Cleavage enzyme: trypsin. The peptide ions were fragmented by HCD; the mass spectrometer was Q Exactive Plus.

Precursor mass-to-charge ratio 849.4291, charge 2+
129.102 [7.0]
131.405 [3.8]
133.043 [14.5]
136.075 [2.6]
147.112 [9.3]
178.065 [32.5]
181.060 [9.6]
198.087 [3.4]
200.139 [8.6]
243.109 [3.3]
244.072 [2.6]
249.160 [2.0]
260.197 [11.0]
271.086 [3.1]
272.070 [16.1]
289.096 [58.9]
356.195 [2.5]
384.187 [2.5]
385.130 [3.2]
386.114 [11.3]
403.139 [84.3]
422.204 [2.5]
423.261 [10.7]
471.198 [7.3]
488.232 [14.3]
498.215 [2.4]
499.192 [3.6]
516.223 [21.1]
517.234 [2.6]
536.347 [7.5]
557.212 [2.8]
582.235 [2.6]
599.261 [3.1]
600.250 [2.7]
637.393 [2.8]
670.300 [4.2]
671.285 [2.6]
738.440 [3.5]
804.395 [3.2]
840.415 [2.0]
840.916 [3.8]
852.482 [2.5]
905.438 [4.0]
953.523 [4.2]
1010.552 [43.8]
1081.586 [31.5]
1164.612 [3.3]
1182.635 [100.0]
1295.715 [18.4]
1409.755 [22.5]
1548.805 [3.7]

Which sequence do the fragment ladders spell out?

Neutral mass 1696.844 Da (precursor m/z 849.4291, 2+).

We read the y series from the C-terminus, starting from water plus a proton (19.018):
y1 147.112: +128.094 = K
y2 260.197: +113.085 = L/I
y3 423.261: +163.064 = Y
y4 536.347: +113.086 = L/I
y5 637.393: +101.046 = T
y6 738.440: +101.047 = T
y7 852.482: +114.042 = N
y8 953.523: +101.041 = T
y9 1010.552: +57.029 = G
y10 1081.586: +71.034 = A
y11 1182.635: +101.049 = T
y12 1295.715: +113.080 = L/I
y13 1409.755: +114.040 = N
From: last y ion; to: whole peptide (MH+); difference: 288.10 = a gap that may be C(+57.02) + Q (this step gives no order)

The b ions, taken from the N-terminus, build up from a proton (1.007):
b2 289.096: +288.089 = a gap that may be C(+57.02) + Q (this step gives no order)
b3 403.139: +114.043 = N
b4 516.223: +113.084 = L/I

Combined: [288.089]NLTAGTNTTLYLK. These steps give only the mass of each gap. Leu and Ile weigh the same, so both are written L.

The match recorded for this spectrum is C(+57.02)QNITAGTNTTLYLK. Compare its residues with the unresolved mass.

The gap of 288.089 is C(+57.02)Q, calculated 288.089.
The peptide's calculated mass is 1696.845 Da.

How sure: very high, 99%
Peak assignments: y1-H2O (129.102), a1 (133.043), imm Y (136.075), y1 (147.112), internal-QN (243.109), y2 (260.197), b2-H2O (271.086), b2-NH3 (272.070), b2 (289.096), internal-QNI (356.195), b3-H2O (385.130), b3-NH3 (386.114), b3 (403.139), y3 (423.261), a4 (488.232), b4-H2O (498.215), b4-NH3 (499.192), b4 (516.223), y4 (536.347), b5-H2O (599.261), b5-NH3 (600.250), y5 (637.393), b6-H2O (670.300), b6-NH3 (671.285), y6 (738.440), prec-NH3(2+) (840.916), y7 (852.482), y8 (953.523), y9 (1010.552), y10 (1081.586), y11 (1182.635), y12 (1295.715), y13 (1409.755)